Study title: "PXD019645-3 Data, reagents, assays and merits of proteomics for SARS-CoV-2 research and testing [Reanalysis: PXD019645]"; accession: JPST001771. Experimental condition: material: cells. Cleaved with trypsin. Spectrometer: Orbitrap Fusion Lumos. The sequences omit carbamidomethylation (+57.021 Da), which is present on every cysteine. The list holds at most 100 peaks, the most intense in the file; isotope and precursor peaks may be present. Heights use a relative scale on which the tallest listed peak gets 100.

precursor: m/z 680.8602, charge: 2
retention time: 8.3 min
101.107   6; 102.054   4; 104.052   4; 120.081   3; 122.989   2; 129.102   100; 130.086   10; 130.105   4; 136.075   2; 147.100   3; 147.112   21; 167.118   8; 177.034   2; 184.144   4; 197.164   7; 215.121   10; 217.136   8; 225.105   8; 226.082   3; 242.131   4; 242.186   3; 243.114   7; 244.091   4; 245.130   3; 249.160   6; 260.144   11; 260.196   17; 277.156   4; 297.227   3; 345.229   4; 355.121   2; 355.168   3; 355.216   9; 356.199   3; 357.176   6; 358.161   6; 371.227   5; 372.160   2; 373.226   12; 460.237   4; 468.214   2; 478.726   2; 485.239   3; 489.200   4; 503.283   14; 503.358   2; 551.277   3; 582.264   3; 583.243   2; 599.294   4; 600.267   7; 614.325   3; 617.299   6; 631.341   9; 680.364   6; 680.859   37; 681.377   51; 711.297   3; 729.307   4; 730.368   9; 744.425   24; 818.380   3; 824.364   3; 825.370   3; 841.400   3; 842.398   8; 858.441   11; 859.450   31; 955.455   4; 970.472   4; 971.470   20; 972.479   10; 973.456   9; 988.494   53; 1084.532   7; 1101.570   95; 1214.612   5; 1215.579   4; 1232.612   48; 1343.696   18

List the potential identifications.
KMIEDLQNELK (very strong)

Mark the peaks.
147.11 [y1] | 260.20 [y2] | 503.28 [y4] | 631.34 [y5] | 744.43 [y6] | 859.45 [y7] | 988.49 [y8] | 1101.57 [y9] | 1232.61 [y10] | 260.14 [b2] | 373.23 [b3] | 617.30 [b5] | 730.37 [b6] | 858.44 [b7] | 1214.61 [b10] | 129.10 [y1-H2O] | 130.09 [y1-NH3] | 242.19 [y2-H2O] | 371.23 [y3-H2O] | 614.33 [y5-NH3] | 970.47 [y8-H2O] | 971.47 [y8-NH3] | 1084.53 [y9-NH3] | 1215.58 [y10-NH3] | 242.13 [b2-H2O] | 243.11 [b2-NH3] | 355.22 [b3-H2O] | 356.20 [b3-NH3] | 485.24 [b4-NH3] | 599.29 [b5-H2O] | 600.27 [b5-NH3] | 357.18 [b6-NH3++] | 841.40 [b7-NH3] | 955.46 [b8-NH3] | 101.11 [a1] | 345.23 [a3] | 680.86 [p++] | 217.14 [int MI-CO] | 226.08 [int NE-H2O] | 244.09 [int NE] | 245.13 [int MI] | 358.16 [int IED] | 489.20 [int MIED] | 102.05 [immonium E] | 104.05 [immonium M] | 130.11 [y1-H2O 13C] | 972.48 [y8-NH3 13C]

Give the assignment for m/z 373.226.
The peak at m/z 373.226 comes from b3, that is, the first 3 residues (KMI), charge 1+.

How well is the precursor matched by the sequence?
Theoretical m/z 680.8607; mass error -0.7 ppm.

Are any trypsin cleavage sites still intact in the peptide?
The enzyme failed to cut after K1, giving a count of 1.